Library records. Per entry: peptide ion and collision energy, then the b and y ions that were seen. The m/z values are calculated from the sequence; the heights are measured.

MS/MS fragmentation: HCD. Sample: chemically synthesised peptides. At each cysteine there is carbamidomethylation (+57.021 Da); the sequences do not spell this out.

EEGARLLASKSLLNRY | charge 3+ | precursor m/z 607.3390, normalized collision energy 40
182.081;2.0 <y1> / 259.092;4.0 <b2>
316.114;1.0 <b3> / 338.182;6.0 <y2>
385.214;2.0 <b7++> / 447.264;3.0 <y7++>
452.225;21.0 <y3> / 490.780;2.0 <y8++>
543.252;12.0 <b5> / 565.309;47.0 <y4>
571.812;9.0 <b11++> / 628.354;8.0 <b12++>
656.336;8.0 <b6> / 678.393;38.0 <y5>
752.952;2.0 <y13++> / 765.425;100.0 <y6>
769.420;12.0 <b7> / 781.462;18.0 <y14++>
840.457;17.0 <b8> / 845.984;8.0 <y15++>
893.520;10.0 <y7> / 927.489;14.0 <b9>
980.552;9.0 <y8> / 1051.589;6.0 <y9>
1055.584;5.0 <b10> / 1164.674;2.0 <y10>

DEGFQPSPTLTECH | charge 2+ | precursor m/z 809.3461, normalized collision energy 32
156.077;24.0 <y1> / 245.077;41.0 <b2>
302.098;89.0 <b3> / 316.107;15.0 <y2>
429.195;7.0 <y7++> / 445.150;10.0 <y3>
449.167;25.0 <b4> / 472.711;2.0 <y8++>
521.237;5.0 <y9++> / 546.198;30.0 <y4>
577.225;7.0 <b5> / 659.282;12.0 <y5>
760.329;5.0 <y6> / 857.382;37.0 <y7>
944.414;12.0 <y8> / 1041.467;100.0 <y9>
1169.526;1.0 <y10>

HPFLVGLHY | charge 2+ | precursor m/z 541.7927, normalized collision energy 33
182.081;18.0 <y1> / 235.119;90.0 <b2>
245.126;24.0 <y4++> / 319.140;100.0 <y2>
326.184;2.0 <b6++> / 382.187;4.0 <b3>
382.726;7.0 <b7++> / 432.224;7.0 <y3>
451.256;26.0 <b8++> / 473.263;32.0 <y8++>
489.246;25.0 <y4> / 495.271;4.0 <b4>
588.314;25.0 <y5> / 594.340;4.0 <b5>
651.361;19.0 <b6> / 701.398;35.0 <y6>
764.445;71.0 <b7> / 848.466;40.0 <y7>
901.504;2.0 <b8> / 945.519;53.0 <y8>

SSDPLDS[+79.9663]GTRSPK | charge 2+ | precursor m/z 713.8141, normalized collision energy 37
147.113;25.0 <y1> / 175.071;25.0 <b2>
244.166;95.0 <y2> / 290.098;45.0 <b3>
387.151;40.0 <b4> / 406.687;15.0 <y7++>
464.200;10.0 <y8++> / 487.299;5.0 <y4>
500.235;10.0 <b5> / 569.269;100.0 <y10++>
626.782;10.0 <y11++> / 645.368;7.0 <y6>
812.366;81.0 <y7> / 927.393;59.0 <y8>
1137.530;22.0 <y10>

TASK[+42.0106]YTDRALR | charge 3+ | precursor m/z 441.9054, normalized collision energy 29
173.092;9.0 <b2> / 175.119;5.0 <y1>
258.174;8.0 <y4++> / 359.240;1.0 <y3>
366.212;3.0 <y6++> / 447.743;16.0 <y7++>
515.341;3.0 <y4> / 532.796;13.0 <y8++>
576.312;100.0 <y9++> / 611.831;27.0 <y10++>

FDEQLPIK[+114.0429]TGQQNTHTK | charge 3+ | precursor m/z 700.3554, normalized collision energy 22
248.160;2.0 <y2> / 263.103;12.0 <b2>
392.145;7.0 <b3> / 457.228;1.0 <y8++>
507.752;3.0 <y9++> / 520.204;11.0 <b4>
600.310;2.0 <y5> / 628.821;8.0 <y10++>
633.288;17.0 <b5> / 685.363;3.0 <y11++>
728.369;3.0 <y6> / 730.341;1.0 <b6>
733.889;100.0 <y12++> / 790.431;26.0 <y13++>
843.425;1.0 <b7> / 854.460;11.0 <y14++>
856.427;2.0 <y7> / 913.449;5.0 <y8>
918.982;14.0 <y15++> / 926.453;1.0 <b15++>
976.495;10.0 <y16++> / 976.977;12.0 <b16++>
1014.496;4.0 <y9>

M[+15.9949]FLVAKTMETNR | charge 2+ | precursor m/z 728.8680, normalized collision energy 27
175.119;8.0 <y1> / 295.111;54.0 <b2>
390.210;10.0 <y3> / 408.195;96.0 <b3>
507.264;20.0 <b4> / 519.252;7.0 <y4>
525.274;7.0 <y9++> / 578.301;10.0 <b5>
581.816;30.0 <y10++> / 650.293;17.0 <y5>
655.350;8.0 <y11++> / 751.340;69.0 <y6>
807.443;7.0 <b7> / 879.435;52.0 <y7>
950.472;100.0 <y8> / 1049.541;72.0 <y9>
1067.526;5.0 <b9> / 1162.625;25.0 <y10>

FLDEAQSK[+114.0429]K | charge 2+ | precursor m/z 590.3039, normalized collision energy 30
147.113;8.0 <y1> / 261.160;20.0 <b2>
389.251;6.0 <y2> / 460.228;11.0 <y7++>
476.283;11.0 <y3> / 505.229;2.0 <b4>
516.770;15.0 <y8++> / 604.341;5.0 <y4>
675.378;27.0 <y5> / 804.421;18.0 <y6>
919.448;100.0 <y7> / 1032.532;8.0 <y8>

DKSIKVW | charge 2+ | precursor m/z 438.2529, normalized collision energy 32
205.097;100.0 <y1> / 244.129;18.0 <b2>
304.166;23.0 <y2> / 331.161;11.0 <b3>
380.739;7.0 <y6++> / 432.261;22.0 <y3>
444.245;9.0 <b4> / 572.340;10.0 <b5>
632.377;19.0 <y5> / 671.409;10.0 <b6>

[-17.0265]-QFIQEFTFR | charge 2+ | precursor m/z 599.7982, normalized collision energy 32
175.119;30.0 <y1> / 322.187;24.0 <y2>
372.192;28.0 <b3> / 423.235;46.0 <y3>
570.303;66.0 <y4> / 699.346;100.0 <y5>
827.405;85.0 <y6> / 940.489;11.0 <y7>